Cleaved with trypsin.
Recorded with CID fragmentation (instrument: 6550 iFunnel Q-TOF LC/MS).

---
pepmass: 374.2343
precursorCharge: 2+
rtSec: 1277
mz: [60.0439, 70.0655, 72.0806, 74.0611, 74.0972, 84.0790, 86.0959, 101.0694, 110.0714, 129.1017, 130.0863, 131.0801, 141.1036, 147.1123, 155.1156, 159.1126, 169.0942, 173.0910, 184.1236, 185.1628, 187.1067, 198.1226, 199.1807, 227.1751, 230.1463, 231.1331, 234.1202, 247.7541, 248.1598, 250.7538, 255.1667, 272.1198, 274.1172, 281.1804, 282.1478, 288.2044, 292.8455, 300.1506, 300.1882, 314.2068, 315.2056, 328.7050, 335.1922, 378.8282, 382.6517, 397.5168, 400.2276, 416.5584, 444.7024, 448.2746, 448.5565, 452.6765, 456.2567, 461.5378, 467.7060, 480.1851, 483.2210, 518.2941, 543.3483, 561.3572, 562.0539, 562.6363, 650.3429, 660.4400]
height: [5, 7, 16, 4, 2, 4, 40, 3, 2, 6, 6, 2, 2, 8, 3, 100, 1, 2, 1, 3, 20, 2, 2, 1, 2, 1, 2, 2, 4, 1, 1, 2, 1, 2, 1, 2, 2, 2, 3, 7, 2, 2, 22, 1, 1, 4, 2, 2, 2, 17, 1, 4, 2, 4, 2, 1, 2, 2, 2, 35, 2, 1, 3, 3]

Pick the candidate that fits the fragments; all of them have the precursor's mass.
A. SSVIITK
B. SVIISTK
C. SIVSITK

Pick B, SVIISTK.

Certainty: very high, 99%
Matched peaks:
- 60.0439: a1
- 72.0806: immonium V
- 84.0790: immonium K-NH3
- 86.0959: immonium L/I
- 129.1017: y1-H2O
- 130.0863: y1-NH3
- 147.1123: y1
- 159.1126: a2
- 169.0942: b2-H2O
- 187.1067: b2
- 199.1807: internal-II-CO
- 227.1751: internal-II
- 230.1463: y2-H2O
- 231.1331: y2-NH3
- 248.1598: y2
- 281.1804: y5++
- 300.1882: b3
- 314.2068: internal-IIS
- 335.1922: y3
- 448.2746: y4
- 543.3483: y5-H2O
- 561.3572: y5